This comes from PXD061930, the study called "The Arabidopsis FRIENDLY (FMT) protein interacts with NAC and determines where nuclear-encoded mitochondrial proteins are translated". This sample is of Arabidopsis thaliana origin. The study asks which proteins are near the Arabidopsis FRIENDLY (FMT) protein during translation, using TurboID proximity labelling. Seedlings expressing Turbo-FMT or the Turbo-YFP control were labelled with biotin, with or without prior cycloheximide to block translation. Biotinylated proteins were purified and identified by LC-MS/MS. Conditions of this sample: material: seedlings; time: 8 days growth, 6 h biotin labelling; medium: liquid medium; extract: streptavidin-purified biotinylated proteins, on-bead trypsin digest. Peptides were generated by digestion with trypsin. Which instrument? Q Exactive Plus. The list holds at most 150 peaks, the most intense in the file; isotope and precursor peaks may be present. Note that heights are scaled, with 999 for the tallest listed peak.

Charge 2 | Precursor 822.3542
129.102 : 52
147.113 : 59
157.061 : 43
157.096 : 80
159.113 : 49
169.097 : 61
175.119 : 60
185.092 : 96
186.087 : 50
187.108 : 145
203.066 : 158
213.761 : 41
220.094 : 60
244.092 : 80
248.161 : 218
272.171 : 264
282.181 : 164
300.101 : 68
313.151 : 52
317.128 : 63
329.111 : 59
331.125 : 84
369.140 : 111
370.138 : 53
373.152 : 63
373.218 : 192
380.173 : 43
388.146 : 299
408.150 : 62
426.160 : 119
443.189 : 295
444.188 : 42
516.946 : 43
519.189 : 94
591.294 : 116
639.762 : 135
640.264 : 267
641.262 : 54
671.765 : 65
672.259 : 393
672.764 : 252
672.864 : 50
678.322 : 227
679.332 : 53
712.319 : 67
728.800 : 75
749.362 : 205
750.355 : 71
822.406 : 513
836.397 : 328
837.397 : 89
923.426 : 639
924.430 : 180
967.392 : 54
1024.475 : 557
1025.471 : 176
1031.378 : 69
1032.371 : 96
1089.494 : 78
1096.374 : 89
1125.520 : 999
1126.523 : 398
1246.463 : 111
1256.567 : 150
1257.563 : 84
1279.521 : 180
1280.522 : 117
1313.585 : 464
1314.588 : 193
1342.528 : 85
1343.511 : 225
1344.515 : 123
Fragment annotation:
  175.119 y1
  272.171 y2
  373.218 y3
  591.294 y5
  678.322 y6
  749.362 y7
  836.397 y8
  923.426 y9
  1024.475 y10
  1125.520 y11
  1256.567 y12
  1313.585 y13
  203.066 b2
  331.125 b3
  388.146 b4
  519.189 b5
  712.319 y14-H2O^2+
  370.138 b4-H2O
  186.087 int(QG)
  244.092 int(DQ)
  317.128 int(QGM)
  679.332 y6 M+1
  837.397 y8 M+1
  924.430 y9 M+1
  1025.471 y10 M+1
  1126.523 y11 M+1
  1257.563 y12 M+1
  1314.588 y13 M+1
Possible identities:
1. SDQGMTTSSASSMTPR (almost certain, 99%)
Modifications: none; Chemical formula: C62H106N20O28S2; Monoisotopic mass: 1642.6927 Da; Mass error: +0.7 ppm; Bond coverage: 13 of 15; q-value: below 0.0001; Observed mass: 1642.694 Da; Stretches of unproven order: S1-D2, S12-M13